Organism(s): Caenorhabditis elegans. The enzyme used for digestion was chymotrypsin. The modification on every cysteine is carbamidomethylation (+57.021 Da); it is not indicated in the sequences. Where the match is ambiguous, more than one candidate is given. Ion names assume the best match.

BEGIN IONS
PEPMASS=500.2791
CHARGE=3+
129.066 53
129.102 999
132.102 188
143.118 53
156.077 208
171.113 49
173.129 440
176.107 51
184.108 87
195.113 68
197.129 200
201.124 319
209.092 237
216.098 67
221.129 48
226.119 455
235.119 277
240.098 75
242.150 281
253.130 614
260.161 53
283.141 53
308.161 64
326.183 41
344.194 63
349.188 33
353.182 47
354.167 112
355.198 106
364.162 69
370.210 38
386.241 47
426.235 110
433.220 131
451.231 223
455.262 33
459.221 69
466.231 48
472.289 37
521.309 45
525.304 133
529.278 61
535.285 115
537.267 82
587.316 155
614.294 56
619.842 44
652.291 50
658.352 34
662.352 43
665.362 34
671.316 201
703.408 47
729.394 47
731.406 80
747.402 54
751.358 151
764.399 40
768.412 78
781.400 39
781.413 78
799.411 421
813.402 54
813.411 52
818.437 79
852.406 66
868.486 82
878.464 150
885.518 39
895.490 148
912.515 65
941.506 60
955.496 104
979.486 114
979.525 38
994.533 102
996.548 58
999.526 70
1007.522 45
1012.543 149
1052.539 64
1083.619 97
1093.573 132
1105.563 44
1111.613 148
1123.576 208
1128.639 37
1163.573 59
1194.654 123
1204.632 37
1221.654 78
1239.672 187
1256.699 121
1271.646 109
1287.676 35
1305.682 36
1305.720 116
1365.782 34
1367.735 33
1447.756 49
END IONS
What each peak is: 132.102 [y1+], 226.119 [b2-H2O+], 242.150 [y2-H2O+], 260.161 [y2+], 370.210 [y3-H2O+], 459.221 [b4+], 587.316 [b5+], 619.842 [y11-NH3++], 813.411 [b7+], 895.490 [y8-NH3+], 912.515 [y8+], 941.506 [b8+], 994.533 [b9-H2O+], 1012.543 [b9+], 1083.619 [a10+], 1111.613 [b10+], 1221.654 [b11-H2O+], 1239.672 [b11+], 1365.782 [y12-H2O+], 1367.735 [b12+]
Possible peptides:
  DKTNKPEKAVQQL | 99%
Modifications: none
Monoisotopic mass: 1497.8151 Da
Precursor mass error: +0.2 ppm
Bonds covered: 8 of 12
Neutral mass: 1497.815 Da
Residues the ladder does not order: D1-N4, P6-E7